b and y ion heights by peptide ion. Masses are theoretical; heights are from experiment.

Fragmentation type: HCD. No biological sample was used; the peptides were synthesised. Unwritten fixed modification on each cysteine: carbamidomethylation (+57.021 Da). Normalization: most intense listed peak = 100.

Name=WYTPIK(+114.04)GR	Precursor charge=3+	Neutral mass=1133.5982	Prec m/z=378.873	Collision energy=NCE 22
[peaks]
175.119 : 4.0 y1
232.140 : 48.0 y2
237.643 : 12.0 y3 2+
294.185 : 3.0 y4 2+
342.711 : 66.0 y5 2+
350.150 : 12.0 b2
393.235 : 28.0 y6 2+
451.198 : 14.0 b3
474.278 : 100.0 y3
474.767 : 3.0 y7 2+
548.250 : 6.0 b4
587.362 : 11.0 y4
661.334 : 8.0 b5
684.415 : 18.0 y5
//

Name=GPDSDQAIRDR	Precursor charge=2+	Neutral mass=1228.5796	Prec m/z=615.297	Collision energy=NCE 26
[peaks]
155.081 : 2.0 b2
175.119 : 47.0 y1
270.108 : 4.0 b3
290.146 : 5.0 y2
357.140 : 1.0 b4
379.717 : 89.0 y6 2+
437.230 : 4.0 y7 2+
446.247 : 1.0 y3
472.167 : 11.0 b5
480.746 : 100.0 y8 2+
538.260 : 24.0 y9 2+
586.786 : 3.0 y10 2+
630.368 : 2.0 y5
758.427 : 9.0 y6
784.347 : 1.0 b8
940.448 : 3.0 b9
1055.475 : 30.0 b10
//

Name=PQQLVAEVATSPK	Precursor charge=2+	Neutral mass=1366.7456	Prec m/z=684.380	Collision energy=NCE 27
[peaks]
226.119 : 100.0 b2
244.166 : 21.0 y2
331.198 : 12.0 y3
354.177 : 62.0 b3
432.245 : 8.0 y4
467.261 : 46.0 b4
503.282 : 14.0 y5
566.330 : 28.0 b5
602.351 : 14.0 y6
635.854 : 9.0 y12 2+
637.367 : 8.0 b6
731.393 : 21.0 y7
766.409 : 6.0 b7
802.430 : 81.0 y8
865.478 : 5.0 b8
901.499 : 69.0 y9
936.515 : 3.0 b9
1014.583 : 53.0 y10
1037.563 : 1.0 b10
1124.595 : 6.0 b11
1142.642 : 94.0 y11
1270.700 : 5.0 y12
//

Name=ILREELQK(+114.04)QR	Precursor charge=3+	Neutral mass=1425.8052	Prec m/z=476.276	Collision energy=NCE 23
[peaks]
175.119 : 11.0 y1
227.175 : 7.0 b2
273.161 : 11.0 y3 2+
303.178 : 46.0 y2
321.184 : 10.0 b5 2+
337.191 : 16.0 y4 2+
377.727 : 15.0 b6 2+
383.277 : 3.0 b3
393.733 : 17.0 y5 2+
441.756 : 28.0 b7 2+
512.319 : 4.0 b4
545.315 : 100.0 y3
562.825 : 33.0 b8 2+
600.826 : 63.0 y8 2+
626.854 : 8.0 b9 2+
641.362 : 56.0 b5
657.368 : 95.0 y9 2+
673.374 : 47.0 y4
754.446 : 45.0 b6
786.458 : 3.0 y5
882.504 : 13.0 b7
//

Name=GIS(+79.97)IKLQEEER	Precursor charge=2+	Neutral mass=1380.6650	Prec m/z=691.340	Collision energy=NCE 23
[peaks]
175.119 : 14.0 y1
304.162 : 42.0 y2
338.111 : 16.0 b3
433.204 : 16.0 y3
466.246 : 10.0 y7 2+
522.788 : 55.0 y8 2+
562.247 : 15.0 y4
606.287 : 100.0 y9 2+
662.829 : 10.0 y10 2+
690.305 : 25.0 y5
803.389 : 62.0 y6
931.484 : 57.0 y7
1044.568 : 13.0 y8
1078.518 : 26.0 b9
1207.561 : 11.0 b10
//

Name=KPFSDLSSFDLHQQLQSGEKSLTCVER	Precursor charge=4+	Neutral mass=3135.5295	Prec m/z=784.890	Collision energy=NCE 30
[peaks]
175.119 : 29.4 y1
226.155 : 29.4 b2
373.223 : 11.8 b3
496.763 : 17.7 y8 2+
563.261 : 17.7 y4
575.282 : 11.8 b5
633.311 : 11.8 y11 2+
633.983 : 35.3 y16 3+
664.308 : 47.1 y5
671.678 : 64.7 y17 3+
672.666 : 11.8 b18 3+
687.838 : 17.7 b12 2+
697.341 : 11.8 y12 2+
751.867 : 17.7 b13 2+
753.883 : 23.5 y13 2+
777.392 : 41.2 y6
788.053 : 11.8 y20 3+
815.897 : 23.5 b14 2+
817.064 : 11.8 y21 3+
817.912 : 23.5 y14 2+
854.759 : 11.8 y22 3+
864.424 : 100.0 y7
872.439 : 17.7 b15 2+
881.941 : 64.7 y15 2+
893.101 : 11.8 y23 3+
922.112 : 29.4 y24 3+
936.468 : 17.7 b16 2+
950.471 : 41.2 y16 2+
992.519 : 29.4 y8
1003.485 : 35.3 y26 3+
1007.013 : 11.8 y17 2+
1008.495 : 11.8 b18 2+
1009.499 : 11.8 b9
1064.526 : 29.4 y18 2+
1073.016 : 23.5 b19 2+
1124.526 : 47.1 b10
1138.060 : 11.8 y19 2+
1181.576 : 11.8 y20 2+
1225.092 : 11.8 y21 2+
1237.610 : 23.5 b11
1265.615 : 11.8 y11
//

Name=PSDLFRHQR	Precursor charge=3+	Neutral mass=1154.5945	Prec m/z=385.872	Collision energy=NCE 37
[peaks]
175.119 : 100.0 y1
185.092 : 5.0 b2
220.622 : 4.0 y3 2+
298.672 : 2.0 y4 2+
300.119 : 5.0 b3
303.178 : 22.0 y2
372.207 : 6.0 y5 2+
428.749 : 58.0 y6 2+
440.236 : 39.0 y3
486.262 : 7.0 y7 2+
491.249 : 2.0 b8 2+
529.778 : 38.0 y8 2+
//

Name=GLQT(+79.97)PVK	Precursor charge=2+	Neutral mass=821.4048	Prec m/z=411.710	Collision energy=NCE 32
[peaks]
147.113 : 75.0 y1
171.113 : 44.0 b2
246.181 : 9.0 y2
299.171 : 4.0 b3
326.657 : 5.0 y5 2+
343.234 : 100.0 y3
383.199 : 8.0 y6 2+
524.248 : 7.0 y4
652.307 : 29.0 y5
//